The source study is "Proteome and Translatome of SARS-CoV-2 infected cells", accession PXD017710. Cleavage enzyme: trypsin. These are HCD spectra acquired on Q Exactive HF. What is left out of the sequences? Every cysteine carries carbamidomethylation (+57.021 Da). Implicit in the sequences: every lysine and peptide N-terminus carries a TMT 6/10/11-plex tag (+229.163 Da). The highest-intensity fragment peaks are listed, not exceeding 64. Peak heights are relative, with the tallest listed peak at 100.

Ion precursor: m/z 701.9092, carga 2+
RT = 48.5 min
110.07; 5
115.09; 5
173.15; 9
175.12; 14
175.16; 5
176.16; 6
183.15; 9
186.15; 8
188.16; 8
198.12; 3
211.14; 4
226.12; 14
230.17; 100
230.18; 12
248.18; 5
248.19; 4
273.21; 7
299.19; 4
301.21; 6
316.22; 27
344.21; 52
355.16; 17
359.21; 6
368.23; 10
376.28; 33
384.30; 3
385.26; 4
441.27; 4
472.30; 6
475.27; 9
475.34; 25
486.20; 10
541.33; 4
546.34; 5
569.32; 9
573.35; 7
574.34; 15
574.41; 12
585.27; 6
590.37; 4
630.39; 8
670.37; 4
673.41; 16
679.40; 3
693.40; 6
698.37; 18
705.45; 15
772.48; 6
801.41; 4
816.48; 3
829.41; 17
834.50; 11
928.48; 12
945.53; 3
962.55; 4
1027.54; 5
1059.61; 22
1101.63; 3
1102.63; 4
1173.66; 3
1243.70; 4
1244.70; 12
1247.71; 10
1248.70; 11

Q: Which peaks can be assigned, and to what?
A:
ion	m/z
y1	376.28
y2	475.34
y3	574.41
y4	705.45
y5	834.50
y6	962.55
y7	1059.61
b1	344.21
b2	441.27
b3	569.32
b4	698.37
b5	829.41
b6	928.48
b7	1027.54
y5-18	816.48
y6-17	945.53
a1	316.22
a3	541.33
a4	670.37
a5	801.41
p-17(2+)	693.40
int PQ-28	198.12
int PQ	226.12
int PQE	355.16
int PQEM	486.20
int PQEMV	585.27
intact tag	230.17

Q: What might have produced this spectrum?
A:
1. NPQEMVVK (secure)
Another precursor seems to contribute: ASSVVVSGTPIR, charge 2, m/z 701.42; its peaks: y1 175.12, y3 385.26, b3 475.27, b4 574.34, b5 673.41, b6 772.48, y11 1101.63